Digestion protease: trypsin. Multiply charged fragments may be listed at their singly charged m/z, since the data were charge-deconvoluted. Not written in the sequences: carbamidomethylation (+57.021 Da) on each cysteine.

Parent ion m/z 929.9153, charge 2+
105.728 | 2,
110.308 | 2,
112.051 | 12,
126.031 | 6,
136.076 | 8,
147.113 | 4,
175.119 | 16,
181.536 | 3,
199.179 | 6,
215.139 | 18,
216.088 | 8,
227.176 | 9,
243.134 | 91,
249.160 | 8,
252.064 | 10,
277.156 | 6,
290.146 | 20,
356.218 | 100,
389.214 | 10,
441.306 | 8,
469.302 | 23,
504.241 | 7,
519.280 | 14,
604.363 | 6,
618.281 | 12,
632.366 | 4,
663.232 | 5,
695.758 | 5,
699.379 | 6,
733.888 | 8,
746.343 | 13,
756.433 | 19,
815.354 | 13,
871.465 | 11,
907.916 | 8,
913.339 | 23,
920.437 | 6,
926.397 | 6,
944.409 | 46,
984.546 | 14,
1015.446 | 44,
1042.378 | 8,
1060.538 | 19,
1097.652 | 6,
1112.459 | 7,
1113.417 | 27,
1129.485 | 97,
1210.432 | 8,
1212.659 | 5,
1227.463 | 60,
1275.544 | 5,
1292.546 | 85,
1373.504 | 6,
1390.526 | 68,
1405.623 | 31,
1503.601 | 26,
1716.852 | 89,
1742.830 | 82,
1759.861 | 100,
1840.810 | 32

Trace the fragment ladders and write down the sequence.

The precursor m/z of 929.9153 at charge 2+ translates to a neutral mass of 1857.816 Da.

y-ion ladder, read starting at the C-terminus, from H2O plus a proton (19.018):
y1 175.119: +156.101 = R
y2 290.146: +115.027 = D
y3 389.214: +99.068 = V
y4 504.241: +115.027 = D
y5 618.281: +114.040 = N
y6 746.343: +128.062 = Q
y7 913.339: +166.996 = S(+79.97)
y8 1042.378: +129.039 = E
y9 1113.417: +71.039 = A
y10 1227.463: +114.046 = N
y11 1390.526: +163.063 = Y
y12 1503.601: +113.075 = L/I
Difference between MH+ and the last y ion: 355.22 = an unread stretch

b ions: N-terminus first, starting mass one proton (1.007):
b2 243.134: +242.127 = tentatively E + L/I, or K + N, order unknown
b3 356.218: +113.084 = L/I
b4 469.302: +113.084 = L/I
b5 632.366: +163.064 = Y

Partial sequence: {242.127}LLYNAES(ph)QNDVDR. Each L may be isoleucine.

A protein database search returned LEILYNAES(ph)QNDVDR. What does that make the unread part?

242.127 = LE (calculated 242.127)
Calculated mass 1857.815 Da; observed 1857.816 Da.

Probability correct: 99%
What each peak is: immonium Y = 136.076, y1 = 175.119, int IL-CO = 199.179, a2 = 215.139, int IL = 227.176, b2 = 243.134, int LY-CO = 249.160, int LY = 277.156, y2 = 290.146, b3 = 356.218, y3 = 389.214, a4 = 441.306, b4 = 469.302, y4 = 504.241, int EILY = 519.280, a5 = 604.363, y5 = 618.281, b5 = 632.366, y6 = 746.343, y7 = 913.339, y8-H3PO4 = 944.409, y9-H3PO4 = 1015.446, y8 = 1042.378, y9 = 1113.417, y10-H3PO4 = 1129.485, y10-NH3 = 1210.432, y10 = 1227.463, y11-H3PO4 = 1292.546, y11-NH3 = 1373.504, y11 = 1390.526, y12-H3PO4 = 1405.623, y12 = 1503.601